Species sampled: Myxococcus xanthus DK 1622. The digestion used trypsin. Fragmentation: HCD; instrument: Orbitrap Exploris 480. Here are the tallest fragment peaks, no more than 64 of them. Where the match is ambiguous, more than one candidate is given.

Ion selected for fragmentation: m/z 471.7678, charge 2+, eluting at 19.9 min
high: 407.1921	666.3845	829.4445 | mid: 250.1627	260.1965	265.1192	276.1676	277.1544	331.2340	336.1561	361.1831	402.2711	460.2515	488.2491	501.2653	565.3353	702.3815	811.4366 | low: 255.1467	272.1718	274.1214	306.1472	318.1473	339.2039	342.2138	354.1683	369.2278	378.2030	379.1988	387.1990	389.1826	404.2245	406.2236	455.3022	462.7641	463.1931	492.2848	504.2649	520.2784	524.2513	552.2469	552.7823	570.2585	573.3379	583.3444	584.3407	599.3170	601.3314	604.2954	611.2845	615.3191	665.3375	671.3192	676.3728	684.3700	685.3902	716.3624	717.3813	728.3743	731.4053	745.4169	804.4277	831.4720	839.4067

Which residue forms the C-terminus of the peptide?
Lysine, i.e. K.

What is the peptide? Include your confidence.
LYTYAAIK (confidence 99%)

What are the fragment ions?
260.1965 is y2; 331.2340 is y3; 402.2711 is y4; 565.3353 is y5; 666.3845 is y6; 829.4445 is y7; 277.1544 is b2; 378.2030 is b3; 811.4366 is y7-H2O; 406.2236 is y7-H2O^2; 462.7641 is precursor-H2O^2; 265.1192 is int(YT); 306.1472 is int(YAA); 318.1473 is int(TYA-H2O); 336.1561 is int(TYA); 407.1921 is int(TYAA)

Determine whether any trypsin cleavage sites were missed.
No missed cleavages.

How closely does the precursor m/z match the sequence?
Since the calculated m/z is 471.7684, the error works out to -1.2 ppm.

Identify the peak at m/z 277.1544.
At m/z 277.1544 the ion is b2, which denotes the first 2 residues (LY), charge 1+.

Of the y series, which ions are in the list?
y2, y3, y4, y5, y6 and y7.